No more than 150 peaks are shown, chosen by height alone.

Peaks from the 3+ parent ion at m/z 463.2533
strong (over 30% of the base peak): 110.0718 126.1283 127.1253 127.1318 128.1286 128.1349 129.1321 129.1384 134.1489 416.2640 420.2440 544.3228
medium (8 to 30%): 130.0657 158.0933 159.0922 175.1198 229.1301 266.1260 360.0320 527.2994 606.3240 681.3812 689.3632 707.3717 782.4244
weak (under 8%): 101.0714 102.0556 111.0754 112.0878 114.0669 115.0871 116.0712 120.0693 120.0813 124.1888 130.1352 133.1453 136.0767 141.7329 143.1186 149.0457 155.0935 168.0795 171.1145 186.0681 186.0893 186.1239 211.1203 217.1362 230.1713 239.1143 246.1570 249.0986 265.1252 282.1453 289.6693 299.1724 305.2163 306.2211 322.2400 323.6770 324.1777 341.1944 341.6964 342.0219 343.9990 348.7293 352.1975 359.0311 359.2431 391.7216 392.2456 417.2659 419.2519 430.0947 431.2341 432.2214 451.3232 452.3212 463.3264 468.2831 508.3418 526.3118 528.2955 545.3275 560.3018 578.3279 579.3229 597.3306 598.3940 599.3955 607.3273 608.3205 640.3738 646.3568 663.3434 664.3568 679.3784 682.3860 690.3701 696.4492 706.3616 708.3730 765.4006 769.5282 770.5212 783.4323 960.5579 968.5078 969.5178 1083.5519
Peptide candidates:
  (+304.21)-DWTHQGIAR (firm, 99%)
Chemical formula: C55[13C]7H95N17[15N]2O17 | Theoretical neutral mass: 1386.7329 Da | Error: +3.7 ppm | Share of listed intensity explained: 80% | Bonds covered: 8 of 8 | Source protein: Phosphatidate phosphatase LPIN2 (Lpin2, Q99PI5) | Position in protein: 707-715 | Species: Mus musculus | Precursor neutral mass: 1386.738 Da
Fragment ions:
immonium Q: 101.0714
immonium H: 110.0718
immonium H+i: 111.0754
immonium R-17: 112.0878
reporter: 126.1283
reporter: 127.1253
reporter: 127.1318
reporter: 128.1286
reporter: 128.1349
reporter: 129.1321
reporter: 129.1384
reporter: 130.1352
reporter: 133.1453
reporter: 134.1489
internal GI-28: 143.1186
y_1-17: 158.0933
immonium W: 159.0922
internal GI: 171.1145
y_1: 175.1198
internal QG: 186.0893
internal TH-28: 211.1203
y_2-17: 229.1301
internal TH: 239.1143
y_2: 246.1570
internal HQ: 266.1260
internal QGI: 299.1724
intact tag: 305.2163
intact tag+i: 306.2211
y_6^2: 341.1944
y_6^2+i: 341.6964
y_3: 359.2431
y_7^2: 391.7216
a_1: 392.2456
y_4: 416.2640
y_4+i: 417.2659
b_1: 420.2440
y_5-17: 527.2994
y_5: 544.3228
y_5+i: 545.3275
a_2: 578.3279
b_2: 606.3240
b_2+i: 607.3273
y_6-17: 664.3568
a_3: 679.3784
y_6: 681.3812
y_6+i: 682.3860
b_3-18: 689.3632
b_3-18+i: 690.3701
b_3: 707.3717
b_3+i: 708.3730
y_7-17: 765.4006
y_7: 782.4244
y_7+i: 783.4323
y_8: 968.5078
y_8+i: 969.5178

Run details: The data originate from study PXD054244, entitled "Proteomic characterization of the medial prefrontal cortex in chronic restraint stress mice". Source species: Mus musculus. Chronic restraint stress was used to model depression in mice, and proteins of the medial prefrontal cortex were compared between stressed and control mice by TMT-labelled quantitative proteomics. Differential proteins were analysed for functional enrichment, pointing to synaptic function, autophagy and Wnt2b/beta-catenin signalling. The sample: material: medial prefrontal cortex. Proteins were proteolysed with trypsin. Instrument | Orbitrap Fusion Lumos.